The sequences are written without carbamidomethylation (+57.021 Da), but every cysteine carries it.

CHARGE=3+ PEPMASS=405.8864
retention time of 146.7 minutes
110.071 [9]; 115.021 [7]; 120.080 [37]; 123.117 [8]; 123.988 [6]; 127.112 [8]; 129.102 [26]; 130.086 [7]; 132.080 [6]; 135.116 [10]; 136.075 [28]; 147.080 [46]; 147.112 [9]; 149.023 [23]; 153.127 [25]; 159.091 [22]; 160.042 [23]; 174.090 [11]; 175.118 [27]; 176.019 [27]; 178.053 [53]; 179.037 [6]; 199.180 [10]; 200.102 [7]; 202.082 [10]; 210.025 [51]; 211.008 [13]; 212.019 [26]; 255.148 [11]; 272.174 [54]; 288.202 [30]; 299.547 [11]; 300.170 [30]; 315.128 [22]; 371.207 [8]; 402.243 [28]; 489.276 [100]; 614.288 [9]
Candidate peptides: {"WIAQDLSNLR": 0.99}
Modified residues: none; Elemental formula: C54H86N16O16; From protein: Prostamide/prostaglandin F synthase (Prxl2b, Q9DB60); Position in protein: 49-58; Order taken from the database: W1-I2, Q4-D5
Peaks accounted for: Imm-W at 159.091; y1 at 175.118; a2 at 272.174; y2 at 288.202; b2 at 300.170; AQD internal at 315.128; b3 at 371.207; y3 at 402.243; y4 at 489.276; b5 at 614.288

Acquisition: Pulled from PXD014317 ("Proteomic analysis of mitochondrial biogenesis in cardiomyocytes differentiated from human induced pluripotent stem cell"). Species listed for the study: Homo sapiens and Mus musculus. The sample: material: heart; time: adult (90 days); extract: mitochondria-enriched protein extract. Cleaved with trypsin. MS/MS acquired on Q Exactive.